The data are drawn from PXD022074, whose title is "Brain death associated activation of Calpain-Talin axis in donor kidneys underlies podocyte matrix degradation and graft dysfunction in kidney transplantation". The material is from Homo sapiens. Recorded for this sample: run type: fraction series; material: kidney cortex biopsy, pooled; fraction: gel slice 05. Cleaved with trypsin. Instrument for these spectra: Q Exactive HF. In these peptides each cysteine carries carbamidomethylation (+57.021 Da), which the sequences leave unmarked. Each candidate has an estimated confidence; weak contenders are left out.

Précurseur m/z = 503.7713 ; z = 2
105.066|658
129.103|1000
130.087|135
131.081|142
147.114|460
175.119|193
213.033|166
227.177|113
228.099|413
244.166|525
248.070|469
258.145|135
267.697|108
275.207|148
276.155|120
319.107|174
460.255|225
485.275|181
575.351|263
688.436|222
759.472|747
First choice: SCAISNVKK [0.98]
Molecular formula: C41H75N13O14S; Precursor mass error: +0.3 ppm; Matched intensity: 58%; Bond coverage: 6 of 8; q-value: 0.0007; Protein match: Cytosolic 10-formyltetrahydrofolate dehydrogenase (ALDH1L1, O75891); Residues: 661-669; Precursor neutral mass: 1005.528 Da
Fragment assignments: 129.103 -> y1-H2O+ | 130.087 -> y1-NH3+ | 147.114 -> y1+ | 248.070 -> b2+ | 275.207 -> y2+ | 319.107 -> b3+ | 460.255 -> y8++ | 575.351 -> y5+ | 688.436 -> y6+ | 759.472 -> y7+